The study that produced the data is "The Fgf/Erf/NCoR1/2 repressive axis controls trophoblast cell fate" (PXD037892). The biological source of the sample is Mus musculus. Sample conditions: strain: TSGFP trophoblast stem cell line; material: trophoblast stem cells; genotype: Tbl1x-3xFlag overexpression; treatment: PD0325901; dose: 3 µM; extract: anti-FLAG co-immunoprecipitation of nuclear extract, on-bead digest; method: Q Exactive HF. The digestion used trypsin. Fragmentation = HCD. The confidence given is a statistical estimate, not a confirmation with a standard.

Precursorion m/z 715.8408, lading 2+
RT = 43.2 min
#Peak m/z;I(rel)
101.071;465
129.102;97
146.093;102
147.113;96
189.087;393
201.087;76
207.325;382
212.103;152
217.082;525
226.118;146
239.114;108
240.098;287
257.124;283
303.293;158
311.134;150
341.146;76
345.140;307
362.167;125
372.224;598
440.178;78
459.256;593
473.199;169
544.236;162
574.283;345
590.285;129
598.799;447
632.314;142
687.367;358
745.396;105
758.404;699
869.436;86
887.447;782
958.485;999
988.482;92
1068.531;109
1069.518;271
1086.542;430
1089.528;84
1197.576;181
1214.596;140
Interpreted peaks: y1 at 147.113, y3 at 372.224, y4 at 459.256, y5 at 574.283, y6 at 687.367, y7 at 758.404, y8 at 887.447, y9 at 958.485, y10 at 1086.542, y11 at 1214.596, b2 at 217.082, b3 at 345.140, b4 at 473.199, b5 at 544.236, y1-H2O at 129.102, y8-H2O at 869.436, y10-H2O at 1068.531, y10-NH3 at 1069.518, y11-NH3 at 1197.576, y11-H2O^2 at 598.799, a2 at 189.087, internal-AE at 201.087, internal-PQ at 226.118, internal-QQ at 257.124, immonium Q at 101.071
Ranked matches:
- SEQQAEALDSPQK - 0.99
Modifications: none; Molecular formula: C58H95N17O25; Theoretical neutral mass: 1429.6685 Da; Mass error: -1.0 ppm; Intensity explained: 80%; Bonds covered: 10 of 12; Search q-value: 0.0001; Source protein: Leucine-rich repeat flightless-interacting protein 1 (Lrrfip1, Q3UZ39); Residues: 538-550; Precursor neutral mass: 1429.667 Da; Order not shown by the fragments: S1-E2, P11-Q12